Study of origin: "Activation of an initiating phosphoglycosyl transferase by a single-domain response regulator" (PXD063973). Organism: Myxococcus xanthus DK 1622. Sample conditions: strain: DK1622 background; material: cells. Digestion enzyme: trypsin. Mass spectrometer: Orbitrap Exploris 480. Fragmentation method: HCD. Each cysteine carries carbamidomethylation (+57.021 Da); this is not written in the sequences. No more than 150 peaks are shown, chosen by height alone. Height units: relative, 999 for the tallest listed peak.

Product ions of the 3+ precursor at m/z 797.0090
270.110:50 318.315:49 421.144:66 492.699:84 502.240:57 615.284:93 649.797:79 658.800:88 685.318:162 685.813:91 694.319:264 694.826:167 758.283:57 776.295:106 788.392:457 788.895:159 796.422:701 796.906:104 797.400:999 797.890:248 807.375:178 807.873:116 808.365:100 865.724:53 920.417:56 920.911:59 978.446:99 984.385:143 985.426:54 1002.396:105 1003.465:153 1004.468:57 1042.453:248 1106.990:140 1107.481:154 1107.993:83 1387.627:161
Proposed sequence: KKPSDSDSASPESAPEPEDEEGT
ID confidence: strong, 90%
Also possible: none
PTMs: none | Molecular formula: C96H149N25O46 | Error: -1.5 ppm | Matched intensity: 42% | Bond coverage: 8 of 22 | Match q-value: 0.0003 | Protein match: Uncharacterized protein (MXAN_1418, Q1DCE8) | Residues: 356-378 | Species: Myxococcus xanthus | Order taken from the database: K1-S10, P11-E12, P15-E16, P17-E18, D19-E20, G22-T23
Peak assignments:
m/z 502.240: b10^2
m/z 615.284: b12^2
m/z 649.797: b13-H2O^2
m/z 658.800: b13^2
m/z 685.318: b14-H2O^2
m/z 685.813: b14-H2O^2 iso1
m/z 694.319: b14^2
m/z 694.826: b14^2 iso1
m/z 758.283: y7-H2O
m/z 776.295: y7
m/z 807.375: b16^2
m/z 807.873: b16^2 iso1
m/z 920.417: b18^2
m/z 984.385: y9-H2O
m/z 1002.396: y9
m/z 1003.465: b10
m/z 1004.468: b10 iso1
m/z 1042.453: b20^2
m/z 1106.990: b21^2
m/z 1387.627: b14